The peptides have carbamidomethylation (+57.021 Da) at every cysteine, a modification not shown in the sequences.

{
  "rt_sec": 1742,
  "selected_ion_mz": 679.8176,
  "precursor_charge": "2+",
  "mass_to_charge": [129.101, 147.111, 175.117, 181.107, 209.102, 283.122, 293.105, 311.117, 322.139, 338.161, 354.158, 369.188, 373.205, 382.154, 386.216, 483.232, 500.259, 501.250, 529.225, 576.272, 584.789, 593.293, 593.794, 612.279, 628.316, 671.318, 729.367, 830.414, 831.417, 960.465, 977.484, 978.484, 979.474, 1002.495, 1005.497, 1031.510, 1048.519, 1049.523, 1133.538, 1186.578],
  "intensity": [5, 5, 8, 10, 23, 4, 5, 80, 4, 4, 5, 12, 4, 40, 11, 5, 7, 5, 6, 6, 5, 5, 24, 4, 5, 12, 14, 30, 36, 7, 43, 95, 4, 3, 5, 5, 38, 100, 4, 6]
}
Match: [+42.0106]-MHAFTTQNPNR [high, 99%]
PTMs: acetylation on the N-terminus
Formula: C57H87N19O18S
Calculated mass: 1357.6197 Da
Precursor error: +0.7 ppm
Source protein: Acyl-coenzyme A thioesterase 3 (Acot3, Q9QYR7)
Residues: 1-11
Protein's organism: Mus musculus
Precursor neutral mass: 1357.621 Da
Order not shown by the fragments: P9-N10
Peak annotations: 175.117 = y1 | 209.102 = internal HA | 283.122 = a2 | 293.105 = b2-H2O | 311.117 = b2 | 354.158 = a3 | 369.188 = y3-NH3 | 382.154 = b3 | 386.216 = y3 | 483.232 = y4-NH3 | 500.259 = y4 | 529.225 = b4 | 593.293 = y10²⁺ | 628.316 = y5 | 729.367 = y6 | 830.414 = y7 | 977.484 = y8 | 1048.519 = y9

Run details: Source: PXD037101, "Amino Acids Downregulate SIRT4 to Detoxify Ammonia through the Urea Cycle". Sample: Mus musculus. The digest was prepared with trypsin. The fragmentation method was HCD, and the measurements were made on Orbitrap Fusion Lumos.